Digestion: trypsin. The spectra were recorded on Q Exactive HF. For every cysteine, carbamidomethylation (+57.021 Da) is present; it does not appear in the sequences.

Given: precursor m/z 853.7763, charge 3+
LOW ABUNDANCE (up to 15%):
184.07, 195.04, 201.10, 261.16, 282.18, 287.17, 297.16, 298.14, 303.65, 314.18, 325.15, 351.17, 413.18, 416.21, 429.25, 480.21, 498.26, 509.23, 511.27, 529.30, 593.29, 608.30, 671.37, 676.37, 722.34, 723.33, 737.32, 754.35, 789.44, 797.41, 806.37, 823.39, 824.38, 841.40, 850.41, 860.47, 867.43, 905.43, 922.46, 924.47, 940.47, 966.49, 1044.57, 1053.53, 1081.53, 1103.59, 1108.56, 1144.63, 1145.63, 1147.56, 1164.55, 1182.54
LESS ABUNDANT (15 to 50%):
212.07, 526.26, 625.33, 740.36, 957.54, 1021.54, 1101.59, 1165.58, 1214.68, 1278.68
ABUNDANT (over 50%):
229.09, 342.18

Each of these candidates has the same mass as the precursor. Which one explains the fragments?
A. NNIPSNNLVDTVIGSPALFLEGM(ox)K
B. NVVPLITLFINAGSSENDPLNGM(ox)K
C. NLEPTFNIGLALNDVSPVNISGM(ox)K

A, NNIPSNNLVDTVIGSPALFLEGM(ox)K. Count of matched b and y ions: 19 for A, 1 for B and 2 for C.

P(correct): 99%
Peak assignments: 201.10 = a2, 212.07 = b2-NH3, 229.09 = b2, 261.16 = int LF, 282.18 = int PAL, 287.17 = y3-CH4SO, 297.16 = y5^2, 314.18 = a3, 325.15 = b3-NH3, 342.18 = b3, 351.17 = y3, 413.18 = int PSNN, 416.21 = y4-CH4SO, 429.25 = int PALF, 480.21 = y4, 498.26 = a5, 509.23 = b5-NH3, 511.27 = y9^2, 526.26 = b5, 529.30 = y5-CH4SO, 593.29 = y5, 625.33 = int PSNNLV, 671.37 = int PALFLE, 676.37 = y6-CH4SO, 722.34 = y6-H2O, 723.33 = y6-NH3, 737.32 = b7-NH3, 740.36 = y6, 754.35 = b7, 789.44 = y7-CH4SO, 797.41 = y15^2, 850.41 = b8-NH3, 867.43 = b8, 924.47 = y8, 957.54 = y9-CH4SO, 966.49 = b9, 1021.54 = y9, 1044.57 = y10-CH4SO, 1053.53 = a10, 1081.53 = b10, 1101.59 = y11-CH4SO, 1108.56 = y10, 1147.56 = y11-H2O, 1164.55 = b11-H2O, 1165.58 = y11, 1214.68 = y12-CH4SO, 1278.68 = y12